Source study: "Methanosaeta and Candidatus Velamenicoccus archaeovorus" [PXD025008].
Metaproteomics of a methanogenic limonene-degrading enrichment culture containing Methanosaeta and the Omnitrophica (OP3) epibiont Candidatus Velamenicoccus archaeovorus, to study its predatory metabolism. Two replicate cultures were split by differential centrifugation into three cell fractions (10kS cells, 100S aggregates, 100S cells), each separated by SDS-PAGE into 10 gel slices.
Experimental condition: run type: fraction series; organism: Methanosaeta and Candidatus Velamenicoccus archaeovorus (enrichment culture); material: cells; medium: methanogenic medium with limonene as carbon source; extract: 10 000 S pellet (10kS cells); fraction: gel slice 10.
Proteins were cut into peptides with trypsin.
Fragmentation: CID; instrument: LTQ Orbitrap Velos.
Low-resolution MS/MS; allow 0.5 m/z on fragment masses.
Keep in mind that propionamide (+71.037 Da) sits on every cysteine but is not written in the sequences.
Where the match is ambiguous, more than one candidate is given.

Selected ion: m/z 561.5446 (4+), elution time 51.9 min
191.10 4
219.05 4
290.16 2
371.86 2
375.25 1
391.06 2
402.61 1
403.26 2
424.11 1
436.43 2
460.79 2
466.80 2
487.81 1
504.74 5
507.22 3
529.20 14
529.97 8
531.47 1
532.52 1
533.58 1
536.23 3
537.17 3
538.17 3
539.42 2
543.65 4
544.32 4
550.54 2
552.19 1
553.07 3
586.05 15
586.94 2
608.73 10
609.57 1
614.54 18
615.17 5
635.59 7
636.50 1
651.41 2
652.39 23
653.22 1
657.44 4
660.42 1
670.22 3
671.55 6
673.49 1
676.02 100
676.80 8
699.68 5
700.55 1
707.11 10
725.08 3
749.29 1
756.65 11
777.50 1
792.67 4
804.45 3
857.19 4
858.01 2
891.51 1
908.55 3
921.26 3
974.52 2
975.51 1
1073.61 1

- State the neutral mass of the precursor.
  2242.149 Da; that is (m/z − 1.00728) times 4.

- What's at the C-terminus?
  Arginine, R.

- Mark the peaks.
  - 191.10: a2
- 219.05: b2
- 290.16: b3
- 371.86: y6²⁺
- 403.26: b4
- 436.43: y7²⁺
- 529.20: y4
- 586.05: y9²⁺
- 608.73: y15-H2O³⁺ or y15-NH3³⁺
- 614.54: y15³⁺
- 635.59: y10²⁺
- 652.39: y16³⁺
- 676.02: y17³⁺
- 699.68: y11²⁺
- 792.67: y13²⁺
- 857.19: y14²⁺
- 921.26: y15²⁺
- 974.52: b9
- 975.51: b9 isotope

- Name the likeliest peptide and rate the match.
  {"AFALQEGEQVLWEGRPEKR": "firm, 99%"}

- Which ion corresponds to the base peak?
  The peak at m/z 676.02 belongs to y17³⁺, i.e. the last 17 residues (ALQEGEQVLWEGRPEKR), charge 3+.

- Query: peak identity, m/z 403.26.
  The peak at m/z 403.26 is the ion b4, which here means the first 4 residues (AFAL), charge 1+.